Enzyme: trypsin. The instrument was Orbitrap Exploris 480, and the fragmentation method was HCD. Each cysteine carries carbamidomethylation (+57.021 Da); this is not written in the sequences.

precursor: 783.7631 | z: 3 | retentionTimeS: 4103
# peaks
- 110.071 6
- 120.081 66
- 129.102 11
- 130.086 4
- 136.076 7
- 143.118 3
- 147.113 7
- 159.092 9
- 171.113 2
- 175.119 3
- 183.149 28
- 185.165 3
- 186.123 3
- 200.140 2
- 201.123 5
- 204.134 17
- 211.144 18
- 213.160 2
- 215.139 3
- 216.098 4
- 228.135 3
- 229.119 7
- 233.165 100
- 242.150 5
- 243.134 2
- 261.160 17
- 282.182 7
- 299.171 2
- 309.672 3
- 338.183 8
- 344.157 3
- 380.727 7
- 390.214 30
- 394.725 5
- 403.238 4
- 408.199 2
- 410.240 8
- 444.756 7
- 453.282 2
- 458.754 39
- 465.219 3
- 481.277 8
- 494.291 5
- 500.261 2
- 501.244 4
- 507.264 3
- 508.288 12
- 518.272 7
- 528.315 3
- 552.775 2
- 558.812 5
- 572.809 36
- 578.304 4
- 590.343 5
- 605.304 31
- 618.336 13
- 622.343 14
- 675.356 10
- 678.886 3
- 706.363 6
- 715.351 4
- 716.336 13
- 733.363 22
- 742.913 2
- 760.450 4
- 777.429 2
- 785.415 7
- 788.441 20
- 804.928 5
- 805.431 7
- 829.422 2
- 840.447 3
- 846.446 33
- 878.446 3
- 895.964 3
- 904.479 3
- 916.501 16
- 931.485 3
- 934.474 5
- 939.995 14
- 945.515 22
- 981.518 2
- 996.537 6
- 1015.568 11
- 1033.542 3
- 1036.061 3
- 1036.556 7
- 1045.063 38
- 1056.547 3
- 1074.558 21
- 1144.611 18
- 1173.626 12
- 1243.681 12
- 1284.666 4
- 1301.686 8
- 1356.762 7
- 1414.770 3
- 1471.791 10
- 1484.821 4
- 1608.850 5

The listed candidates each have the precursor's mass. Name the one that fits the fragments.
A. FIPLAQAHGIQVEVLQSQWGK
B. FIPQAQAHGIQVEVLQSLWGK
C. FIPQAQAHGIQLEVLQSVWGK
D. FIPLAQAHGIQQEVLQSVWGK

FIPLAQAHGIQVEVLQSQWGK, listed as A. The b and y ions that match come to 22 for A, 6 for B, 6 for C and 15 for D.

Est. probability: 0.99
Fragment assignments:
110.071 imm H
120.081 imm F
129.102 y1-H2O
130.086 y1-NH3
143.118 int GI-CO
147.113 y1
159.092 imm W
171.113 int GI
183.149 int IP-CO
185.165 int VL-CO
186.123 y2-H2O
200.140 int QV-CO
201.123 int VE-CO
204.134 y2
211.144 int IP
213.160 int VL
216.098 int QS
228.135 int QV
229.119 int VE
233.165 a2
242.150 int IQ
261.160 b2
282.182 int PLA
299.171 int GIQ
344.157 int QSQ
390.214 y3
408.199 int AQAH
410.240 int PLAQ
453.282 b4-H2O
481.277 int PLAQA
500.261 y4-H2O
501.244 y4-NH3
518.272 y4
605.304 y5
618.336 int PLAQAH
715.351 y6-H2O
716.336 y6-NH3
733.363 y6
804.928 y14^2
805.431 y14^2 isotope
829.422 y7-NH3
840.447 y15^2
846.446 y7
895.964 y16-NH3^2
904.479 y16^2
916.501 b17^2
931.485 y17-NH3^2
939.995 y17^2
945.515 y8
996.537 y18^2
1036.061 y19-H2O^2
1036.556 y19-NH3^2
1045.063 y19^2
1056.547 y9-H2O
1074.558 y9
1173.626 y10
1284.666 y11-NH3
1301.686 y11
1414.770 y12
1471.791 y13
1608.850 y14